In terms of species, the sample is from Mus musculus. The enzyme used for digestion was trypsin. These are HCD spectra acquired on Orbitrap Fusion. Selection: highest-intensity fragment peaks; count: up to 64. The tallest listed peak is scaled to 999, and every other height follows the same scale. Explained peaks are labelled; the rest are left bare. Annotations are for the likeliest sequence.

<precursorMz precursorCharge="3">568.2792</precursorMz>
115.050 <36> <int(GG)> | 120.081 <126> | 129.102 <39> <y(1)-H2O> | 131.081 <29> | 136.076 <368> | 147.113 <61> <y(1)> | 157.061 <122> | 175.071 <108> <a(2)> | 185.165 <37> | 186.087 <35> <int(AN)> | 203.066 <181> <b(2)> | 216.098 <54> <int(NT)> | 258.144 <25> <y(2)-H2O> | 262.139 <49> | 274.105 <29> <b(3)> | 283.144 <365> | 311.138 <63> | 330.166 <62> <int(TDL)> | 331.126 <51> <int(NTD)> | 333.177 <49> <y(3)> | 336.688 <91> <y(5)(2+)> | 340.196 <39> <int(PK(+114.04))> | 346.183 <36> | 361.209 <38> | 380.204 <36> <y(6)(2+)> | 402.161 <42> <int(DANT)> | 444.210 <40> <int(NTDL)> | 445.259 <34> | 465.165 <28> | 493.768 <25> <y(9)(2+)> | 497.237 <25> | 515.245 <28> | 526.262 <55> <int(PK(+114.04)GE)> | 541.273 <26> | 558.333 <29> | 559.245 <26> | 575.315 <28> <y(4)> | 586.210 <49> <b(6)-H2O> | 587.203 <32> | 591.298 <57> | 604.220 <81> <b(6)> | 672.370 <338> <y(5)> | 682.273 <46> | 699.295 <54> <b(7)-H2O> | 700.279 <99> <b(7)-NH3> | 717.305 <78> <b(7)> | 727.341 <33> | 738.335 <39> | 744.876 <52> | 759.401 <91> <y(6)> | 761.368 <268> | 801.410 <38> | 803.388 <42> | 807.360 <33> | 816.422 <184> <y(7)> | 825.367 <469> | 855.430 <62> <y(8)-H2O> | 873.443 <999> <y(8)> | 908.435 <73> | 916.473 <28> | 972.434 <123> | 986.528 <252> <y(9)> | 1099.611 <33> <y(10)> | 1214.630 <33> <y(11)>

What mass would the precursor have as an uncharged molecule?
1701.816 Da; that is (m/z − 1.00728) times 3.

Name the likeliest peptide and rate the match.
SDANTDLIGGSPK(+114.04)GEK
Chance of being right: 99%

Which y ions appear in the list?
y1, y3, y4, y5, y6, y7, y8, y9, y10 and y11.

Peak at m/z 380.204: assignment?
That's y(6)(2+) at m/z 380.204, in other words the last 6 residues (SPKGEK), charge 2+.

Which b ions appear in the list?
b2, b3, b6 and b7.

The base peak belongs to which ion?
You are looking at y(8) at m/z 873.443, which corresponds to the last 8 residues (GGSPKGEK), charge 1+.